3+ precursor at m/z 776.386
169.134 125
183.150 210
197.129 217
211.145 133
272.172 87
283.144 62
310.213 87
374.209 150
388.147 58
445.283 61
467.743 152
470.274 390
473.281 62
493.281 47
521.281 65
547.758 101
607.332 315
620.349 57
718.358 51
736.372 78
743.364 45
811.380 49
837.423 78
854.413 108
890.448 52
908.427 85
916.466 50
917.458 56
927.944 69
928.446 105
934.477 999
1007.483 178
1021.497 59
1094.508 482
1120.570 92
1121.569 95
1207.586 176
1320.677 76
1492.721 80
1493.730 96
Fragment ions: 169.13 (a2) | 183.15 (int PI-CO) | 197.13 (b2) | 211.15 (int PI) | 272.17 (y2) | 310.21 (b3) | 374.21 (int PIY) | 388.15 (int SQGD) | 445.28 (a4) | 467.74 (y8++) | 470.27 (y4) | 473.28 (b4) | 521.28 (int PIYF) | 547.76 (y9++) | 607.33 (y5) | 620.35 (b5) | 718.36 (y12++) | 736.37 (y6) | 743.36 (y19+++) | 837.42 (y7) | 854.41 (y15++) | 916.47 (y8-H2O) | 917.46 (y8-NH3) | 927.94 (y16++) | 928.45 (y16++ 13C) | 934.48 (y8) | 1007.48 (b9) | 1094.51 (y9) | 1120.57 (b10) | 1121.57 (b10 13C) | 1207.59 (y10) | 1320.68 (y11) | 1492.72 (y13) | 1493.73 (y13 13C)
Peptide candidates:
  VPIYFSQGDLLC[Carbamidomethyl]PTEHPTPR (confident)
PTMs: carbamidomethylation on C12 | Chemical formula: C105H159N27O31S | Share of listed intensity explained: 94% | From protein: Uncharacterized protein (FUG_LOCUS562587, A0A4U9EYE1) | Residues the ladder does not order: S6-Q7, P17-T18, P19-R20

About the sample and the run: Taxon: Fusarium graminearum. The study characterises heat shock-induced stress granule-like structures in the wheat pathogen Fusarium graminearum, using purification followed by RNA-seq and proteomics. Proteins in the stress granule-enriched fraction were compared with whole-cell lysate under heat shock to find putative stress granule components, such as the mRNA export factor FgYra1. Recorded for this sample: extract: stress granule-enriched fraction. The protease here was trypsin. Data were collected on Q Exactive.